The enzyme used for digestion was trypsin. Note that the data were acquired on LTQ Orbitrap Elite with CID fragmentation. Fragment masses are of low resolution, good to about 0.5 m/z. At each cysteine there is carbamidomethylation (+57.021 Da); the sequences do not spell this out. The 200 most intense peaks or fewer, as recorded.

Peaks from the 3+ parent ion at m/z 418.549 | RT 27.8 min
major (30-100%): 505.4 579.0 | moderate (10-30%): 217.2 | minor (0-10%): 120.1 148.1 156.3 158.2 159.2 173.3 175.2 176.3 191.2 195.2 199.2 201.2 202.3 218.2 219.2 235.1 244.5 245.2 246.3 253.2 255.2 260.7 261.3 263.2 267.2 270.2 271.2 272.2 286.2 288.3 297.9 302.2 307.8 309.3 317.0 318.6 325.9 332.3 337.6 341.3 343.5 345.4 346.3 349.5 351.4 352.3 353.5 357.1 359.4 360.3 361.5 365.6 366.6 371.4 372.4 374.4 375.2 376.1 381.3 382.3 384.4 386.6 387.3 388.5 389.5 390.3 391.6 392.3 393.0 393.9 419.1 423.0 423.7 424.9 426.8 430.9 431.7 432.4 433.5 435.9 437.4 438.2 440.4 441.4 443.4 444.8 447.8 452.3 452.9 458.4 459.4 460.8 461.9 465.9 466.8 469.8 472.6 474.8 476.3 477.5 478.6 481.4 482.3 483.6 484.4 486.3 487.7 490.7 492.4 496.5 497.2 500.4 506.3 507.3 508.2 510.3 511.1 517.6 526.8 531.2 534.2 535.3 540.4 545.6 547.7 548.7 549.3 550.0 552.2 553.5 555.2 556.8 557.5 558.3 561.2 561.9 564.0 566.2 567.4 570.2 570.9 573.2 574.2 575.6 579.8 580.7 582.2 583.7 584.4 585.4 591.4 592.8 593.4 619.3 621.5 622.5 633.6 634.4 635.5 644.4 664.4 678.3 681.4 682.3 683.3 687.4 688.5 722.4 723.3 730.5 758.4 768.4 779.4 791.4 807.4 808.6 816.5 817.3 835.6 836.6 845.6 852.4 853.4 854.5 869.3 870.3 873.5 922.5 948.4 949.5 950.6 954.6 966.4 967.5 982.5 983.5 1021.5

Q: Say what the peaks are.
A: a2 (217.2), b2 (245.2), y6 2+ (374.4), y7 2+ (431.7), y4 (476.3), y4 13C (477.5), y8-H2O 2+ (496.5), y8 2+ (505.4), y9 2+ (579.0)

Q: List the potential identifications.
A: PFFDRDSTIR (0.99)

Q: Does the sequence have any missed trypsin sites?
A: Missed sites: 1, after R5.

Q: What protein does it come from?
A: Bifunctional pilus assembly protein PilQ/type II secretion pathway protein D (pilQ, A0A5M3T0T7, Limnospira platensis), residues 514 to 523.

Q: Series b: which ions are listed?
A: b2.